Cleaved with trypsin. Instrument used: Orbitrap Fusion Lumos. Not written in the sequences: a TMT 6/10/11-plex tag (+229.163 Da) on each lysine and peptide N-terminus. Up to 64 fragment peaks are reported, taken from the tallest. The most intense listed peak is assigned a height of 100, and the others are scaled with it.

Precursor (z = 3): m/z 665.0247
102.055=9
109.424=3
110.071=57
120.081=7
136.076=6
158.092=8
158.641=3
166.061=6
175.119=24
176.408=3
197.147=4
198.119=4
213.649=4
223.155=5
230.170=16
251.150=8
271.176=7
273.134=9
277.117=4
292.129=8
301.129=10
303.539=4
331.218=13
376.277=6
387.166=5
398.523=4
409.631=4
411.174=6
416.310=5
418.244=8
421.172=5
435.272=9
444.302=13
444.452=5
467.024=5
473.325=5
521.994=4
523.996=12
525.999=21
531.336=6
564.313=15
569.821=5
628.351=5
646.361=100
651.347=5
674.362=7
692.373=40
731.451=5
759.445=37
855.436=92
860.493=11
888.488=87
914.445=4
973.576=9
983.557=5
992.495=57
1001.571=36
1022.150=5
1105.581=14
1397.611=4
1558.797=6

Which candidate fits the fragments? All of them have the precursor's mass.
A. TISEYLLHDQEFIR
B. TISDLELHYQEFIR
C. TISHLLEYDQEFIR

B (TISDLELHYQEFIR). The b and y ion matches total 9 for A, 18 for B and 9 for C.

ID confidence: 99%
Annotation: 102.055 Imm-E, 110.071 Imm-H, 120.081 Imm-F, 136.076 Imm-Y, 158.092 y1-NH3, 175.119 y1, 223.155 internal LH-CO, 230.170 intact tag, 251.150 internal LH, 271.176 y2-NH3, 273.134 internal HY-CO, 277.117 internal EF, 292.129 internal YQ, 301.129 internal HY, 331.218 b1, 416.310 a2, 418.244 y3-NH3, 421.172 internal YQE, 435.272 y3, 444.302 b2, 531.336 b3, 564.313 y4, 569.821 b8^2, 628.351 b4-H2O, 646.361 b4, 651.347 b9^2, 674.362 y10^2, 692.373 y5, 731.451 a5, 759.445 b5, 855.436 y6, 860.493 a6, 888.488 b6, 973.576 a7, 983.557 b7-H2O, 992.495 y7, 1001.571 b7, 1105.581 y8, 1558.797 b11